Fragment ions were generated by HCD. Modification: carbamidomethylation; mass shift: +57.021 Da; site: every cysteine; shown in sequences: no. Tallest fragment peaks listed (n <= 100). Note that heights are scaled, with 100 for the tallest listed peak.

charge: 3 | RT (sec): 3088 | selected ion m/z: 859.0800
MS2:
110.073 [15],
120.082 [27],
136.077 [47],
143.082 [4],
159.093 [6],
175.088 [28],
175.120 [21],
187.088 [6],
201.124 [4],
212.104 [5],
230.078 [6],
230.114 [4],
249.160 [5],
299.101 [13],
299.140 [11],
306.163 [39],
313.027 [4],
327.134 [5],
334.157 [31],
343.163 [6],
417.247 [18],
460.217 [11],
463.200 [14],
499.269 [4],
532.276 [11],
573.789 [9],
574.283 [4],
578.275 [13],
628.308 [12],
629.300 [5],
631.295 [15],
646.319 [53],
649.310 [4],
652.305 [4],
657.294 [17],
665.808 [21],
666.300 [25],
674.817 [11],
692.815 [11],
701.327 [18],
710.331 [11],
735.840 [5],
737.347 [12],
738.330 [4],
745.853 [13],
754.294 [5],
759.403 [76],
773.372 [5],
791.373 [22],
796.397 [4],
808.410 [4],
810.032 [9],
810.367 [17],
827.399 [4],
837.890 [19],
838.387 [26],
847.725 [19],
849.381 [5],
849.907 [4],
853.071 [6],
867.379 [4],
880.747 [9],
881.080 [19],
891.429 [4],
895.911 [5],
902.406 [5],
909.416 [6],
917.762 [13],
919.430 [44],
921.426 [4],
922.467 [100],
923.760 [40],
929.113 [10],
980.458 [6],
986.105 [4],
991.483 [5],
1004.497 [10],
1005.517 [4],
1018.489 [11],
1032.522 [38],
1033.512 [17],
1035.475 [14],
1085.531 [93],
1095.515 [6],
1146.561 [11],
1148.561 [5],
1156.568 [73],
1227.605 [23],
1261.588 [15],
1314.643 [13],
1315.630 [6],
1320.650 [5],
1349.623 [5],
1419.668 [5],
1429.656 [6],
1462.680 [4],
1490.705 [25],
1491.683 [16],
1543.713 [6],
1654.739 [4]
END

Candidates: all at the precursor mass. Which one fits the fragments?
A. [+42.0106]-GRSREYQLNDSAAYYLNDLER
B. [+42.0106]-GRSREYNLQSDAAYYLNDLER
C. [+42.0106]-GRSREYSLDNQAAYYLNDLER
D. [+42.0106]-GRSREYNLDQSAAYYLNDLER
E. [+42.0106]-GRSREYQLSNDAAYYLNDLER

A, i.e. [+42.0106]-GRSREYQLNDSAAYYLNDLER.

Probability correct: 99%
Peak annotations: 136.08 -> imm Y, 143.08 -> internal-AA, 175.12 -> y1, 212.10 -> internal-SAA-H2O, 230.08 -> internal-ND, 230.11 -> internal-SAA, 299.14 -> internal-YY-CO, 327.13 -> internal-YY, 343.16 -> internal-LND, 417.25 -> y3, 460.22 -> b7++, 499.27 -> b4, 532.28 -> y4, 573.79 -> b9++, 628.31 -> b5, 629.30 -> y5-NH3, 631.30 -> b10++, 646.32 -> y5, 649.31 -> y11-NH3++, 665.81 -> b11-H2O++, 666.30 -> b11-NH3++, 674.82 -> b11++, 701.33 -> b12-H2O++, 710.33 -> b12++, 737.35 -> b13-NH3++, 745.85 -> b13++, 759.40 -> y6, 773.37 -> b6-H2O, 791.37 -> b6, 827.40 -> b14++, 853.07 -> p-H2O+++, 902.41 -> b7-NH3, 919.43 -> b7, 922.47 -> y7, 1032.52 -> b8, 1085.53 -> y8, 1146.56 -> b9, 1156.57 -> y9, 1227.61 -> y10, 1261.59 -> b10, 1314.64 -> y11, 1419.67 -> b12, 1429.66 -> y12, 1490.71 -> b13, 1543.71 -> y13